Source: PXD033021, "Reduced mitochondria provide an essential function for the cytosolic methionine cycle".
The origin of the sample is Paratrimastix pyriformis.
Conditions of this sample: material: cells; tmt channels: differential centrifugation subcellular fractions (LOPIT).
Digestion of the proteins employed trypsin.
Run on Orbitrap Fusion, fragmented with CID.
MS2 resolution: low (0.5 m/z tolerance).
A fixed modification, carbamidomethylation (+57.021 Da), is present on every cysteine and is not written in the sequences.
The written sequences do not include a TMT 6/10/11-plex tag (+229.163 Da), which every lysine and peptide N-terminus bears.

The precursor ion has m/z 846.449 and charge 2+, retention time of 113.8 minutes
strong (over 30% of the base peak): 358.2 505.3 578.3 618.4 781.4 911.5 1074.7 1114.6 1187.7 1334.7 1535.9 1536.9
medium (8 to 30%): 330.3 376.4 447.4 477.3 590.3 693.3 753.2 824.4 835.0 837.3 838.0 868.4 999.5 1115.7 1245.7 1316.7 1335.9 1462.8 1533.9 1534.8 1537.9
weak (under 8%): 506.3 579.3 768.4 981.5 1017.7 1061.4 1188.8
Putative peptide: QFIYSMDMAK (99%)
Molecular formula: C71[13C]8H124N14[15N]2O20S2
Theoretical neutral mass: 1690.8828 Da
Intensity explained: 81%
Protein: GDP-L-fucose synthase (PAPYR_10347, A0ABQ8U7X3)
Species: Paratrimastix pyriformis
Residues whose order the peaks leave open: none
Annotation: 330.3 [a1] | 358.2 [b1] | 376.4 [y1] | 447.4 [y2] | 477.3 [a2] | 505.3 [b2] | 506.3 [b2+i] | 578.3 [y3] | 579.3 [y3+i] | 590.3 [a3] | 618.4 [b3] | 693.3 [y4] | 781.4 [b4] | 824.4 [y5] | 837.3 [parent-H2O^2] | 868.4 [b5] | 911.5 [y6] | 981.5 [b6-H2O] | 999.5 [b6] | 1074.7 [y7] | 1114.6 [b7] | 1115.7 [b7+i] | 1187.7 [y8] | 1188.8 [y8+i] | 1245.7 [b8] | 1316.7 [b9 or y9-H2O] | 1334.7 [y9] | 1335.9 [y9+i]